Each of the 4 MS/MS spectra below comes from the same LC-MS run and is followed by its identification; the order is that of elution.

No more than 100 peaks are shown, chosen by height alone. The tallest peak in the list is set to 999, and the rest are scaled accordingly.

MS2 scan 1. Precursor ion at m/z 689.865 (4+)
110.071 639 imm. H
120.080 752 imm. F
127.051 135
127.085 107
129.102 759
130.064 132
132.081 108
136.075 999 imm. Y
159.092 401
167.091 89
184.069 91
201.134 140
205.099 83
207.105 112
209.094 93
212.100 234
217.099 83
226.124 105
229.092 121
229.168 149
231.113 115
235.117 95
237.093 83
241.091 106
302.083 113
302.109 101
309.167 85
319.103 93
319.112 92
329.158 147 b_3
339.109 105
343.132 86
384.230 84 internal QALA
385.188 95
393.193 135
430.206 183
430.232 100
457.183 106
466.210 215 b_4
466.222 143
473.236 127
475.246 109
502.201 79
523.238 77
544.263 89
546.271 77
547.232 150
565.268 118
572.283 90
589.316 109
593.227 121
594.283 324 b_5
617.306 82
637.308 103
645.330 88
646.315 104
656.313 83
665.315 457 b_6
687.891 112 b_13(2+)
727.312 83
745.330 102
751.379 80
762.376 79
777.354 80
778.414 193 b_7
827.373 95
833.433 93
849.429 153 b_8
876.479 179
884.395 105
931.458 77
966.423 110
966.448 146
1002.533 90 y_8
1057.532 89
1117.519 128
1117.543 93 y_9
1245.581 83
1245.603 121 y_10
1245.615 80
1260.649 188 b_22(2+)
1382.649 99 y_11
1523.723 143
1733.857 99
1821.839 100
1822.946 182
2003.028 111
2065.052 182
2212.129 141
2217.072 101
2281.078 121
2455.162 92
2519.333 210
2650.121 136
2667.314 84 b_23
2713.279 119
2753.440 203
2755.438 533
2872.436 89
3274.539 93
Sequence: GRDHQALAKAVQVHQDTLRTMYFA (confidence 0.99)
Source protein: Protein argonaute-2 (AGO2, Q9UKV8)
Species: Homo sapiens

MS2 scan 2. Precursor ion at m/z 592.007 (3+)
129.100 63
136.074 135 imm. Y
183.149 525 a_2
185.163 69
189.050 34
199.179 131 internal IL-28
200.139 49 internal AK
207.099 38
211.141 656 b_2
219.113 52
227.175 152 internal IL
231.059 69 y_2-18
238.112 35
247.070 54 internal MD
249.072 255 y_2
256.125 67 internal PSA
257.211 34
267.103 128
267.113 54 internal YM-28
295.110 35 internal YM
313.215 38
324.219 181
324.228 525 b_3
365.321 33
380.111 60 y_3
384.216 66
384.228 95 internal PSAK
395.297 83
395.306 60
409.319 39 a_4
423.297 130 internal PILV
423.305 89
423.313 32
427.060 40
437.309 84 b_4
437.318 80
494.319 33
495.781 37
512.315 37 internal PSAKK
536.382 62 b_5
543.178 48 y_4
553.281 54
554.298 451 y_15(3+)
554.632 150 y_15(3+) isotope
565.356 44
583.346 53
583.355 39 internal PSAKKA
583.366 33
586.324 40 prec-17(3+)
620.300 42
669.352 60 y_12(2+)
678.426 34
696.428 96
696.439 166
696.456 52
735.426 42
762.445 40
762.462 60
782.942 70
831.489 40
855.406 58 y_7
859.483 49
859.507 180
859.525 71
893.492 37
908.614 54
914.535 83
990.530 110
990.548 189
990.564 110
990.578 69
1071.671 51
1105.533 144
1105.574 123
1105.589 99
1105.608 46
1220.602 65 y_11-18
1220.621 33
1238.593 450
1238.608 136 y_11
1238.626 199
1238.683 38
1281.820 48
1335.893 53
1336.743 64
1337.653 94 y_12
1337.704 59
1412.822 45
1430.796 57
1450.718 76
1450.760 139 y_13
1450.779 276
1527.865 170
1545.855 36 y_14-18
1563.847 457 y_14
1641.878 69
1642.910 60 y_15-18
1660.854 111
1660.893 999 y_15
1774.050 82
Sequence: LPILVPSAKKAIYMDD (confidence 0.99)
Source protein: Glycosyltransferase 8 domain-containing protein 1 (GLT8D1, Q68CQ7)
Species: Homo sapiens

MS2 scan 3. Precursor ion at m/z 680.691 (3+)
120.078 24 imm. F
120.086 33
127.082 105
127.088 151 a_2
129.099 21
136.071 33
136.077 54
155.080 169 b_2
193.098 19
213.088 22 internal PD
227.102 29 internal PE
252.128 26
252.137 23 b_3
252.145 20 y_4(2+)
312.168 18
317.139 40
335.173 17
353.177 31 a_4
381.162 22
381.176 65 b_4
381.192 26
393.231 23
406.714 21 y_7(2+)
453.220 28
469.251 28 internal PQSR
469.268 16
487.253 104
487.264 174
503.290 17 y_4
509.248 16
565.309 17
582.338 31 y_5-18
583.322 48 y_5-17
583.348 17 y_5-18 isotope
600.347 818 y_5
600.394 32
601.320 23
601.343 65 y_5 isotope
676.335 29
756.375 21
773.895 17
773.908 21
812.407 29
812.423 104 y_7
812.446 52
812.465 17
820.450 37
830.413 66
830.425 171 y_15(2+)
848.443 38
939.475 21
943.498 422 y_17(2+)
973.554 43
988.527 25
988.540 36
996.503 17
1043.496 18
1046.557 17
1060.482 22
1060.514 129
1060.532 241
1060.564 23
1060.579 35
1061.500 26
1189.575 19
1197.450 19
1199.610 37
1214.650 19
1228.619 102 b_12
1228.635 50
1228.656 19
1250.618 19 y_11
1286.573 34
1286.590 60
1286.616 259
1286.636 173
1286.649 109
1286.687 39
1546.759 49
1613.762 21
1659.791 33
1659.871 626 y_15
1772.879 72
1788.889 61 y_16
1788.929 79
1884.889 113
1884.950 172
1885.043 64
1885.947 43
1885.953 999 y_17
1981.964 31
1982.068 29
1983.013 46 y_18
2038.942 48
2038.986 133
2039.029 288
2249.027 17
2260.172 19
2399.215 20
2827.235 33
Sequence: GPPEPGVRSFGFPDPQSRL (confidence 0.90)
Source protein: Hyaluronan and proteoglycan link protein 3 (HAPLN3, Q96S86)
Species: Homo sapiens

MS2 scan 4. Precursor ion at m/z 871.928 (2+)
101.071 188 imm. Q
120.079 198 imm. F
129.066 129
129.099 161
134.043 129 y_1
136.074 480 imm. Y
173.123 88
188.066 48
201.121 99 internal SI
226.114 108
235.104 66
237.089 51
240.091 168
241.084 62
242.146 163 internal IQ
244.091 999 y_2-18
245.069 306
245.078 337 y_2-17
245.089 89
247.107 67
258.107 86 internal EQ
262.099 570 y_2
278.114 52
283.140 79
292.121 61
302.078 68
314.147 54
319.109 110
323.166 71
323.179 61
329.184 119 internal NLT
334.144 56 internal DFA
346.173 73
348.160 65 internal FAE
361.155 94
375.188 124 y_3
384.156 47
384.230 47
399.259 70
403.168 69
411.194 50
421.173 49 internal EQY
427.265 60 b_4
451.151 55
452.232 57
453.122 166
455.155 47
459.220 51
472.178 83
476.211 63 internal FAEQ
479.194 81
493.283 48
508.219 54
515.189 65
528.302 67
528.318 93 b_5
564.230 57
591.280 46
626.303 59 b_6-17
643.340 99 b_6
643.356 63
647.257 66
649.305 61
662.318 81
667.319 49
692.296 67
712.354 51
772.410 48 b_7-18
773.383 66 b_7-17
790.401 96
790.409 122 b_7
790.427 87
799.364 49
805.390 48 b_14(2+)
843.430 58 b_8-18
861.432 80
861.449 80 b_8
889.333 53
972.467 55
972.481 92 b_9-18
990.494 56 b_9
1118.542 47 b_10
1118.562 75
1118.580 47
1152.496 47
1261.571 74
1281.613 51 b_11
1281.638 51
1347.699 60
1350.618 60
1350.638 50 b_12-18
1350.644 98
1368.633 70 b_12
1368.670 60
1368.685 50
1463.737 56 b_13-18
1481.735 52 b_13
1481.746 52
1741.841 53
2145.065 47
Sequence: AKNLTDFAEQYSIQD (confidence 0.99)
Source protein: Apolipoprotein B-100 (APOB, P04114)
Species: Homo sapiens

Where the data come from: Taxonomy: Homo sapiens. HLA-DQ-bound peptides were purified with an HLA-DQ-specific antibody from 16 HLA-homozygous B lymphoblastoid cell lines covering 14 frequent HLA-DQ molecules. The data were used to train and evaluate a peptide presentation predictor and to test whether trans-only HLA-DQ alpha/beta variants contribute to the HLA-DQ immunopeptidome. Each cell line's eluate was fractionated by reversed-phase HPLC, and each fraction was run separately. Sample details: run type: fraction series; strain: IHW09061; material: HLA-homozygous B lymphoblastoid cells; medium: RPMI with 15% fetal bovine serum and sodium pyruvate; extract: HLA-DQ-bound peptides (SPVL3 antibody affinity eluate); fraction: RP-HPLC fraction 22. Data were acquired on peptides that had not been treated with a protease. Recorded on TripleTOF 5600.